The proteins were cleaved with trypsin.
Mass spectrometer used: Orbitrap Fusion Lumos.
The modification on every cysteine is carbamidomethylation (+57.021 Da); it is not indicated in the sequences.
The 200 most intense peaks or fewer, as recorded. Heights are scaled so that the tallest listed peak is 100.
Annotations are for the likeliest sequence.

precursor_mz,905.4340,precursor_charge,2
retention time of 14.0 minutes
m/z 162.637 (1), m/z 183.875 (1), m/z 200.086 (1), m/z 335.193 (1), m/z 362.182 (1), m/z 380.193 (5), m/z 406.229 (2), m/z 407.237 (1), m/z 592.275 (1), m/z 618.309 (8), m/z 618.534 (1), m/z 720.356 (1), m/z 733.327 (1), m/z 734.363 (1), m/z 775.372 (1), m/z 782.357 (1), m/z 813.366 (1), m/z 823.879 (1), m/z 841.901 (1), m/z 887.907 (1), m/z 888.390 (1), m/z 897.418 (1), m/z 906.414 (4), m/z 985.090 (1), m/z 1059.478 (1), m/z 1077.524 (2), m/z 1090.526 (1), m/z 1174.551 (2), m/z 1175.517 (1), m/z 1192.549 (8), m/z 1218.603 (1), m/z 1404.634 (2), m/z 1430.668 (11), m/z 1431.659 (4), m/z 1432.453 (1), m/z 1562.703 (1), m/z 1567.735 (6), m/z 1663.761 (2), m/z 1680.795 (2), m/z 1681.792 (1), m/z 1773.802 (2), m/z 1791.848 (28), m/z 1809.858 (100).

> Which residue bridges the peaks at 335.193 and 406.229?
Gap of 71.036 observed, consistent with residue mass 71.037 for alanine (A).

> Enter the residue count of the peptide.
Residues: 16.

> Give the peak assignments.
[(335.193, "y3+"), (406.229, "y4+"), (618.309, "y6+"), (733.327, "y7+"), (1218.603, "y11+"), (1430.668, "y13+"), (1567.735, "y14+"), (1680.795, "y15+"), (380.193, "b3+"), (592.275, "b5+"), (720.356, "b6+"), (1077.524, "b9+"), (1192.549, "b10+"), (1404.634, "b12+"), (1562.703, "b14+"), (1663.761, "b15+"), (775.372, "y14-H2O++"), (362.182, "b3-H2O+"), (1174.551, "b10-H2O+"), (1175.517, "b10-NH3+"), (823.879, "b15-NH3++"), (1809.858, "prec+"), (407.237, "y4+ iso1"), (1431.659, "y13+ iso1"), (1681.792, "y15+ iso1")]

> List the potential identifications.
ELHPDKNKDDPDASTK, 99%

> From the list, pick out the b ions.
b3, b5, b6, b9, b10, b12, b14 and b15.

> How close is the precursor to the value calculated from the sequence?
We calculate m/z 905.4343, so the error is -0.3 ppm.

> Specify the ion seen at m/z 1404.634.
Assignment for m/z 1404.634: b12+, i.e. the first 12 residues (ELHPDKNKDDPD), charge 1+.

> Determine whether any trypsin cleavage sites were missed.
Count: 2. Location: after K6 and K8.